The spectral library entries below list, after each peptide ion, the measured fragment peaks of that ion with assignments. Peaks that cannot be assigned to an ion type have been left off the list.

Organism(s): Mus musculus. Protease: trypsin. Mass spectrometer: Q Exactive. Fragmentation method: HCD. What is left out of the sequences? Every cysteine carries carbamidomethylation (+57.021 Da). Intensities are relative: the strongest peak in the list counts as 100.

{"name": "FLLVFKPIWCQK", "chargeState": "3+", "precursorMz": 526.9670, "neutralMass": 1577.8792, "mz": [120.081, 831.416, 233.164, 129.102, 276.170, 261.159, 185.165, 213.159, 659.869, 621.280, 1106.578, 480.259, 959.513, 435.201, 603.330, 227.175, 553.795, 416.212, 199.180, 374.244, 147.112, 814.394, 183.148, 159.091, 685.312, 258.146, 275.172, 257.161, 360.230, 397.223, 211.144, 716.418, 326.244, 130.086, 347.117], "intensity": [100, 58, 57, 56, 25, 20, 17, 14, 11, 11, 9, 8, 8, 7, 6, 5, 5, 4, 3, 3, 3, 3, 3, 3, 3, 2, 2, 2, 2, 2, 2, 2, 2, 2, 1], "ion": ["Imm-F", "y6", "a2", "y1-H2O", "int FK", "b2", "int LV-CO", "int LV", "y10^2+", "y4", "y8", "y7^2+", "y7", "y3", "y9^2+", "int LL", "y8^2+", "y6^2+", "int LL-CO", "b3", "y1", "y6-NH3", "int PI-CO", "Imm-W", "int PIWCQ", "y2-NH3", "y2", "y2-H2O", "int LVF", "int PIW", "int PI", "y11^2+", "int LLV", "y1-NH3", "int WC"]}
Confidence: 0.99

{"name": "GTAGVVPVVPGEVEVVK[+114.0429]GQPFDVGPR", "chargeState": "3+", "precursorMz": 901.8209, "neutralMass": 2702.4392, "mz": [972.489, 368.193, 197.129, 787.409, 962.501, 386.203, 467.262, 296.197, 428.262, 358.208, 1214.626, 1314.703, 287.135, 457.277, 1542.797, 1313.695, 485.275, 329.193, 611.302, 512.237, 383.189, 1110.098, 1413.774, 228.134, 284.125, 395.266, 1541.800, 212.102, 1412.759, 1138.595, 1012.040, 953.993, 269.124, 915.469], "intensity": [100, 99, 97, 94, 93, 84, 82, 67, 62, 59, 53, 51, 43, 41, 37, 36, 35, 34, 31, 28, 28, 27, 27, 27, 23, 21, 21, 20, 19, 19, 18, 17, 17, 14], "ion": ["y9", "b5-H2O", "int VP", "y7", "y17^2+", "b5", "b6-H2O", "int VVP", "y4", "a5", "y10", "y25-H2O^2+", "b4", "a6", "y13 isotope", "y11", "b6", "y3", "int PGEVEV", "int PGEVE", "int VPGE", "y20^2+", "y12 isotope", "int AGV", "int PGE", "int VVPV", "y13", "b3-H2O", "y12", "b22^2+", "y18^2+", "y17-NH3^2+", "b4-H2O", "y8"]}
Confidence: 0.99

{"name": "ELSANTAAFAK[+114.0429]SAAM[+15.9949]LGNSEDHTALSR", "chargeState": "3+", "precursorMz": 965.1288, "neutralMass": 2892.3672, "mz": [215.139, 1104.526, 1186.547, 684.379, 312.155, 243.133, 1300.622, 262.151, 225.123, 959.456, 1299.624, 1104.016, 838.387, 598.285, 799.399, 547.318, 994.972, 383.192, 375.233, 1015.469, 216.097, 446.272, 1129.514, 759.348, 740.362, 976.472, 330.166, 287.135], "intensity": [100, 82, 58, 56, 53, 39, 37, 36, 33, 32, 32, 32, 30, 28, 17, 16, 15, 14, 14, 13, 13, 13, 13, 11, 11, 11, 10, 10], "ion": ["a2", "y20^2+ isotope", "y11", "y6", "b3-H2O", "b2", "y12 isotope", "y2", "b2-H2O", "y17^2+", "y12", "y20^2+", "y16^2+", "b6-H2O", "y7", "y5", "y18^2+", "b4-H2O", "y3", "y9", "int NT", "y4", "y10", "y14^2+", "b8-H2O", "b10", "b3", "int ANT"]}
Confidence: 0.99

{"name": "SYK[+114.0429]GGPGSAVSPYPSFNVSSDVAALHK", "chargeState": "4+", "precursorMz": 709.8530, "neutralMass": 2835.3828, "mz": [736.379, 927.493, 919.423, 866.426, 284.170, 1471.745, 909.952, 233.128, 223.107, 1140.606, 848.384, 493.238, 840.469, 1026.555, 261.123, 460.214, 397.254, 638.399, 1018.497, 817.910, 753.423, 901.413, 545.271, 266.160, 468.296, 357.187, 451.717, 451.219, 706.319, 1287.653, 1105.537], "intensity": [100, 50, 34, 33, 29, 29, 28, 28, 24, 16, 13, 11, 11, 9, 8, 8, 8, 7, 7, 7, 7, 7, 6, 6, 6, 6, 5, 5, 5, 5, 5], "ion": ["y14^2+", "y9", "b9", "y16^2+", "y2", "y14", "y17^2+", "int PY-CO", "a2", "y11", "b8", "b3", "y8", "y10", "int PY", "b9^2+", "y3", "y6", "b10", "y15^2+", "y7", "b9-H2O", "int PSFNV", "y2-H2O", "y4", "int K[+114.0429]GG", "b9-H2O^2+ isotope", "b9-H2O^2+", "int PYPSFN", "y12", "b11"]}
Confidence: 0.99

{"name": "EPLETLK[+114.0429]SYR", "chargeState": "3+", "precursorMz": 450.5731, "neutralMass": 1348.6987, "mz": [425.213, 209.092, 667.351, 175.119, 243.133, 187.144, 215.138, 334.179, 326.170, 338.181, 390.721, 881.479, 102.055, 552.266, 780.435, 441.243, 344.181, 183.149, 136.075, 213.087, 496.761, 457.272, 211.143, 231.097], "intensity": [100, 43, 40, 29, 28, 23, 22, 22, 21, 18, 18, 13, 10, 10, 10, 10, 10, 9, 9, 8, 6, 5, 4, 4], "ion": ["y3", "b2-H2O", "y4", "y1", "int LE", "int TL-CO", "int TL", "y4^2+", "int LET-H2O", "y2", "y5^2+", "y6", "a1", "b5-H2O", "y5", "y6^2+", "int LET", "int PL-CO", "Imm-Y", "int ET-H2O", "y7-H2O^2+", "int TLK[+114.0429]", "int PL", "int ET"]}
Confidence: 0.99